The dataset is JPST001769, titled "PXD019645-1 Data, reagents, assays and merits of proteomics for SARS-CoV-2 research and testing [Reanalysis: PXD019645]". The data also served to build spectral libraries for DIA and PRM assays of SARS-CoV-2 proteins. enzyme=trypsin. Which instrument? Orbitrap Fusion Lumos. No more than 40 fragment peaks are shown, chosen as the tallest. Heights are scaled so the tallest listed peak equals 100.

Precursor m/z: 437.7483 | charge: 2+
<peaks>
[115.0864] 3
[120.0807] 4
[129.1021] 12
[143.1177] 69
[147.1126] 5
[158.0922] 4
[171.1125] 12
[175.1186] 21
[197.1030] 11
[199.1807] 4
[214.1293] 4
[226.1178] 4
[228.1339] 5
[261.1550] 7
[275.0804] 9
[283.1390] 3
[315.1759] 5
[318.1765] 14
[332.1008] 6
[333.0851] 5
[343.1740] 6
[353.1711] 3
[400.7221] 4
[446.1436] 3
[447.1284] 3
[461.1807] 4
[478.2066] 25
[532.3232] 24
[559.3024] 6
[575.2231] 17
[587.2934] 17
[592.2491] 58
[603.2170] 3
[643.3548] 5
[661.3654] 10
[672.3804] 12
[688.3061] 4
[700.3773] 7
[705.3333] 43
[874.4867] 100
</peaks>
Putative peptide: GREPFIR (secure)
Elemental formula: C39H63N13O10; Monoisotopic mass: 873.4821 Da; Neutral mass: 873.482 Da; Order not shown by the fragments: G1-R2, P4-F5
Fragment matches: y1 at 175.12; y4 at 532.32; y5 at 661.37; b2 at 214.13; b3 at 343.17; b5 at 587.29; b6 at 700.38; y1-NH3 at 158.09; y5-H2O at 643.35; y6-NH3^2 at 400.72; b2-NH3 at 197.10; a3 at 315.18; a6 at 672.38; p at 874.49; Imm-F at 120.08